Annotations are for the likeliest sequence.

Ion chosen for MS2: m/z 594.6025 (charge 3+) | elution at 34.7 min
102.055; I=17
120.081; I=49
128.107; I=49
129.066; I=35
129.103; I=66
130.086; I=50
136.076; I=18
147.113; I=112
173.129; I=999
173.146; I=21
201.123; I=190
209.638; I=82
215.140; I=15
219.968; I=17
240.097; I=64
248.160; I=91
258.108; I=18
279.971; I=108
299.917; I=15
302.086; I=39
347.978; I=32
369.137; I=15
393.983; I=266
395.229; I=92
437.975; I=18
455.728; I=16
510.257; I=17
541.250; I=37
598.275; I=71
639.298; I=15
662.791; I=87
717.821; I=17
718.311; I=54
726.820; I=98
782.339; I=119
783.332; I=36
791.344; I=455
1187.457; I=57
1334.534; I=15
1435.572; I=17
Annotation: 147.113 -> y1 +K, 248.160 -> y2 +T, 395.229 -> y3 +F, 510.257 -> y4 +D, 639.298 -> y5 +E, 541.250 -> y9 2+, 598.275 -> y10 2+ +N, 662.791 -> y11 2+ +E, 726.820 -> y12 2+ +Q, 791.344 -> y13 2+ +E, 201.123 -> b2 +SI, 129.103 -> y1-H2O, 130.086 -> y1-NH3, 717.821 -> y12-H2O 2+, 718.311 -> y12-NH3 2+, 782.339 -> y13-H2O 2+, 173.129 -> a2, 240.097 -> internal EQ-H2O, 258.108 -> internal EQ, 102.055 -> Imm-E, 120.081 -> Imm-F
Peptide candidates:
- SIEQENGNRDEDFTK (confidence 99%)
Mods: none; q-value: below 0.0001

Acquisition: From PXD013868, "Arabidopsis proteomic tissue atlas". This sample is of Arabidopsis thaliana origin. Cleavage enzyme: trypsin. Spectra were acquired by HCD fragmentation; the instrument was Q Exactive HF.